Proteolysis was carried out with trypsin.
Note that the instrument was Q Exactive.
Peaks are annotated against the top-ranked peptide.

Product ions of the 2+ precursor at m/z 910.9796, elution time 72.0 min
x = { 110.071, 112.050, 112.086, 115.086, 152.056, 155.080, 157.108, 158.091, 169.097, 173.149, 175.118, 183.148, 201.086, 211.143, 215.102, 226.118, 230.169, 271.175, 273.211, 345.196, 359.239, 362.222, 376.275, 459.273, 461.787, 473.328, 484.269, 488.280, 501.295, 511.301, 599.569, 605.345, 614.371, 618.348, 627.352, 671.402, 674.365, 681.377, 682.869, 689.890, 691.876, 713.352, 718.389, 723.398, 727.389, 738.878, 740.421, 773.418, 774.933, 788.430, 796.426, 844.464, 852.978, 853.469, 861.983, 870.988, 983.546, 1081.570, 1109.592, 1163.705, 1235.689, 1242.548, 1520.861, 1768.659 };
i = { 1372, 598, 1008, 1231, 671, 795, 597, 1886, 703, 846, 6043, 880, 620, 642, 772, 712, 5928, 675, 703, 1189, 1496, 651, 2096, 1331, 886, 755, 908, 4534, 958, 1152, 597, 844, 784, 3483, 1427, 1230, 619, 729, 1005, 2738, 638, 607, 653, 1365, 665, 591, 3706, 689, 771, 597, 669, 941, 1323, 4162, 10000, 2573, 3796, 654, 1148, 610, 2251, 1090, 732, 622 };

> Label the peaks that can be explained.
175.12,y1 +R
359.24,y3 +AL
488.28,y4 +E
773.42,y7 +AVD
983.55,y9 +PL
738.88,y13++
345.20,b1 +[TMT6plex]-D
501.30,b2 +R
671.40,b4 +LG
157.11,y1-H2O
158.09,y1-NH3
271.18,y2-NH3
1109.59,y11-H3PO4
689.89,y13-H3PO4++
484.27,b2-NH3
740.42,b5-H3PO4
511.30,b8-H3PO4++
1235.69,b10-H3PO4
618.35,b10-H3PO4++
682.87,b11-H3PO4++
718.39,b12-H3PO4++
774.93,b13-H3PO4++
861.98,parent-H3PO4++
183.15,PL-CO internal
201.09,EA internal
211.14,PL internal
215.10,VD internal
112.09,immonium R-NH3
230.17,intact tag

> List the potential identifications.
[TMT6plex]-DRLGS[Phospho]PLAVDEALR
Confidence: 99%

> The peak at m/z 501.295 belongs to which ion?
That peak, m/z 501.295, is b2: the first 2 residues (DR), charge 1+.